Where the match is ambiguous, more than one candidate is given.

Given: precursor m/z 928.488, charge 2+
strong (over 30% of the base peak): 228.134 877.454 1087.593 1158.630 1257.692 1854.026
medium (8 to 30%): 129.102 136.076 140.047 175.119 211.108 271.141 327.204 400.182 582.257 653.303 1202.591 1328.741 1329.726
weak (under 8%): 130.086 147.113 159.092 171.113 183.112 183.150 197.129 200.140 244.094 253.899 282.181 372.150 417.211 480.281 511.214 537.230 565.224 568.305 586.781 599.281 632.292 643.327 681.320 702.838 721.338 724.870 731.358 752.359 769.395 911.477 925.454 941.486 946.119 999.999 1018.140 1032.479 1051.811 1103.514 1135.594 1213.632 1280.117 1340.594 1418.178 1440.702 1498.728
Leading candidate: VGNEQAVAPLPNWYAVK
P(correct): 99%
Modified residues: none; Calculated monoisotopic mass: 1854.9628 Da; Taxon: Nematostella vectensis; Observed mass: 1854.961 Da; Peptide ends: one end was not made by the enzyme
Fragment annotation:
147.11 → y1
480.28 → y4
877.45 → y7
1087.59 → y9
1158.63 → y10
1257.69 → y11
1328.74 → y12
271.14 → b3
400.18 → b4
599.28 → b6
769.40 → b8
130.09 → y1-NH3
511.21 → b5-NH3
582.26 → b6-NH3
681.32 → b7-NH3
752.36 → b8-NH3
129.10 → a2
171.11 → int(AV)
244.09 → int(NE)
282.18 → int(APL)
372.15 → int(NEQ)
136.08 → Y immonium
159.09 → W immonium

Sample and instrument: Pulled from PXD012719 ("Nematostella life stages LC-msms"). Sample from Nematostella vectensis. enzyme=trypsin. Recorded on Q Exactive. Multiply charged fragments may be listed at their singly charged m/z, since the data were charge-deconvoluted.